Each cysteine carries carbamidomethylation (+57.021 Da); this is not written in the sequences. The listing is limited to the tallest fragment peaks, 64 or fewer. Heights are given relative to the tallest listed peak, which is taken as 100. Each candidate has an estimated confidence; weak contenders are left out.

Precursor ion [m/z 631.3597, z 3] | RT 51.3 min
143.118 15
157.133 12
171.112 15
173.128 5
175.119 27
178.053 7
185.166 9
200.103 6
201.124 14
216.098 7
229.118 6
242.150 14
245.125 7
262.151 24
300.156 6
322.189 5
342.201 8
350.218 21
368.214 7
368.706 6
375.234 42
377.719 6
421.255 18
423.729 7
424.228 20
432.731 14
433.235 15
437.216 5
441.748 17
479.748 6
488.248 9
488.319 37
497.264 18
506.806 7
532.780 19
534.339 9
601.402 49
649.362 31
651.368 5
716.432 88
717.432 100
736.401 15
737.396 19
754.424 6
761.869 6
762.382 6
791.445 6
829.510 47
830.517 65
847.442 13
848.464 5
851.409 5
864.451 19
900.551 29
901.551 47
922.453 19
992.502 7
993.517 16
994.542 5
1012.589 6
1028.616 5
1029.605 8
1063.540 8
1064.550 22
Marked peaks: 173.128 [int IS-CO] | 175.119 [y1+] | 185.166 [a2+] | 200.103 [int QA] | 201.124 [int IS] | 216.098 [int SQ] | 229.118 [int LD] | 245.125 [y2-NH3+] | 262.151 [y2+] | 300.156 [int ALD] | 322.189 [int LHA] | 342.201 [int IDL] | 350.218 [b3+] | 368.706 [b7++] | 375.234 [y3+] | 421.255 [b4+] | 423.729 [b8-H2O++] | 432.731 [b8++] | 433.235 [b8++ 13C] | 437.216 [int HALD] | 488.248 [b9-NH3++] | 488.319 [y4+] | 534.339 [b5+] | 601.402 [y5+] | 649.362 [b6+] | 716.432 [y6+] | 736.401 [b7+] | 829.510 [y7+] | 847.442 [b8-NH3+] | 864.451 [b8+] | 900.551 [y8+] | 992.502 [b9+] | 1028.616 [y9+] | 1063.540 [b10+]
Top hit: VLHALDSQQAIDLLISR
Confidence: 0.99
Other contenders: nothing close
Elemental formula: C83H142N24O26 | Calculated monoisotopic mass: 1891.0527 Da | Cleavages seen: 14 of 16 | Taxon: Amycolatopsis mediterranei | Precursor neutral mass: 1891.057 Da | Order not shown by the fragments: V1-H3

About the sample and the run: Organism of origin: Amycolatopsis mediterranei S699. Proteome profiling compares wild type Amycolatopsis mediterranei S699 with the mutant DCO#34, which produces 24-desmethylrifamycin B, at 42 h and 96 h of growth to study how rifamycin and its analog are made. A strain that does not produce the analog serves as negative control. The sample: material: cells. Proteolysis: trypsin. Mass spectrometer used: Q Exactive.